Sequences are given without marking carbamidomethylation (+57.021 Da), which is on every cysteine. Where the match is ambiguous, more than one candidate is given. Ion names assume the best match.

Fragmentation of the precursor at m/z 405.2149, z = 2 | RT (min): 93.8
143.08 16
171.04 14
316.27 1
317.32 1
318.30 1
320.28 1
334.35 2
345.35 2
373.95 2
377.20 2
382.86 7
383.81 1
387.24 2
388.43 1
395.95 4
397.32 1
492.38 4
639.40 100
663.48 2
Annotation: 492.38 is y4, 639.40 is y5, 171.04 is b2, 663.48 is b6, 143.08 is a2
Ranking:
1) GIFDVMK, confident, 99%
Modified residues: none
Formula: C37H60N8O10S
Calculated mass: 808.4153 Da
Mass error: -0.1 ppm
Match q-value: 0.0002
Protein match: Putative adenine deaminase YerA (yerA, O34909)
Protein positions: 564-570
Protein's organism: Bacillus subtilis
Measured neutral mass: 808.415 Da
Stretches of unproven order: G1-I2, D4-M6

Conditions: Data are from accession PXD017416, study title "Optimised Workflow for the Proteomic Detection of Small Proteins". Material from Bacillus subtilis subsp. subtilis str. 168 was analysed. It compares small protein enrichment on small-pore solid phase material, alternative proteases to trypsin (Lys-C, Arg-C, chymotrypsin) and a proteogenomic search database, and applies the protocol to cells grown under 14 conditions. Cells sonicated; optional small-protein enrichment on 8.5 nm pore styrene-divinylbenzene resin; TCEP/iodoacetamide; digestion with trypsin, Lys-C or Arg-C (RapiGest in main experiment); C18 tips; nanoLC C18 20 cm; top20 CID on Orbitrap Elite or top10 HCD on Q Exactive. Digestion: trypsin. Fragmented by CID. Expect fragment mass errors of up to 0.5 m/z.